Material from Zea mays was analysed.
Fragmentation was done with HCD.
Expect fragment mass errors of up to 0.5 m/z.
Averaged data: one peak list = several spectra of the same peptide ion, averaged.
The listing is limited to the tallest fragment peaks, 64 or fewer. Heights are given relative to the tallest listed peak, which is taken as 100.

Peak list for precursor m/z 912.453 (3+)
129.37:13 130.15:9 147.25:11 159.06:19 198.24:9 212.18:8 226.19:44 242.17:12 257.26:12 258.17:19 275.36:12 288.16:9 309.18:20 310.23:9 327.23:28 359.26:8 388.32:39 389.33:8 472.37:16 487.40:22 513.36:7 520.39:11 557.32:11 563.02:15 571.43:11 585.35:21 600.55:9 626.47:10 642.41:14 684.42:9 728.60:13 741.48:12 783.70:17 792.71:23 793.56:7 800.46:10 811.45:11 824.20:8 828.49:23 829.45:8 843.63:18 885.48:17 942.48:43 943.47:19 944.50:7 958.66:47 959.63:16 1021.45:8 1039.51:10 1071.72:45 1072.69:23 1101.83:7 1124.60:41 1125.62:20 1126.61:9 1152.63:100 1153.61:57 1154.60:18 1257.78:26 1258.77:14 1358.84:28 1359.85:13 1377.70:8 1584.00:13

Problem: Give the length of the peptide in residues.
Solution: Peptide length = 24 residues.

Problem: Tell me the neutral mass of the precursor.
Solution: Using (m/z − 1.00728) × 3, the mass is 2734.337 Da.

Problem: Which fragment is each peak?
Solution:
147.25,y1 +K
275.36,y2 +Q
388.32,y3 +L
487.40,y4 +V
600.55,y5 +L
728.60,y6 +Q
843.63,y7 +D
958.66,y8 +D
1071.72,y9 +L
1257.78,y10 +W
1358.84,y11 +T
1584.00,y13 +PQ
792.71,y13^2
585.35,b5
642.41,b6 +G
828.49,b7 +W
885.48,b8 +G
942.48,b9 +G
1039.51,b10 +P
520.39,b10^2
1152.63,b11 +L
1377.70,b13 +PQ
257.26,y2-H2O
258.17,y2-NH3
783.70,y13-H2O^2
811.45,b7-NH3
1021.45,b10-H2O
824.20,b15-H2O^2
557.32,a5
800.46,a7
1124.60,a11 or b20^2
159.06,immonium W
389.33,y3 iso1
829.45,b7 iso1
943.47,b9 iso1
959.63,y8 iso1
1072.69,y9 iso1
1153.61,b11 iso1
1258.77,y10 iso1
1359.85,y11 iso1

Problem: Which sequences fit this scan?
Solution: MANMHGWGGPLPQTWLDDQLVLQK, 0.99

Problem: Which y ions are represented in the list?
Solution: y1, y2, y3, y4, y5, y6, y7, y8, y9, y10, y11 and y13.